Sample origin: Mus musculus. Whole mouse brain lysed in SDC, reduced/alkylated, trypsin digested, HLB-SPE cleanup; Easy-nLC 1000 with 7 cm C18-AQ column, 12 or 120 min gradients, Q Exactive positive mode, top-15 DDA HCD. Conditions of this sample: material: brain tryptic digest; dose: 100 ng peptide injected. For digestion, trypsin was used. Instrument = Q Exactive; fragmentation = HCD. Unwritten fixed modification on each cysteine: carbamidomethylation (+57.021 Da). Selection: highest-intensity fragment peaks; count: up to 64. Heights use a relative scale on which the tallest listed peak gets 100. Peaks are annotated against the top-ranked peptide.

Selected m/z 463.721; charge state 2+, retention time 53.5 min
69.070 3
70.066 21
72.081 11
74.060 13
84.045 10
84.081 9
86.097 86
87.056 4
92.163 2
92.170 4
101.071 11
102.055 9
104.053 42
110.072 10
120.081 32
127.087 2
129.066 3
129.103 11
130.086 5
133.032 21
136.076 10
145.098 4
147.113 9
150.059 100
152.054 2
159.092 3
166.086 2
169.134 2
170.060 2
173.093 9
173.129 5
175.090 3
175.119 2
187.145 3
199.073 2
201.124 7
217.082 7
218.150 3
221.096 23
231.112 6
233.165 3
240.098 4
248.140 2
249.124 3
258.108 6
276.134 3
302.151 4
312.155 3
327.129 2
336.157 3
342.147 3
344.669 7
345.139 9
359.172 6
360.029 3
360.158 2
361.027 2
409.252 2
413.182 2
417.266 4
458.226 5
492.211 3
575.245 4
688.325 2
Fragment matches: 150.059 is y1 +M; 221.096 is y2 +A; 201.124 is b2 +IS; 458.226 is b4 +EQ; 312.155 is b3-H2O; 688.325 is b6-H2O; 173.129 is a2; 145.098 is internal-TA-CO; 173.093 is internal-TA; 199.073 is internal-SE-H2O; 217.082 is internal-SE; 231.112 is internal-FT-H2O; 240.098 is internal-EQ-H2O; 248.140 is internal-QF-CO; 249.124 is internal-FT; 258.108 is internal-EQ; 276.134 is internal-QF; 327.129 is internal-SEQ-H2O; 345.139 is internal-SEQ; 492.211 is internal-SEQF; 74.060 is immonium T; 84.045 is immonium E-H2O; 86.097 is immonium L/I; 101.071 is immonium Q; 102.055 is immonium E; 104.053 is immonium M; 120.081 is immonium F
ID: ISEQFTAM 90%
Theoretical neutral mass: 925.4215 Da
Share of listed intensity explained: 68%
Neutral mass: 925.427 Da
Peptide ends: one end was not made by the enzyme
Residues whose order the peaks leave open: I1-S2, E3-Q4, F5-T6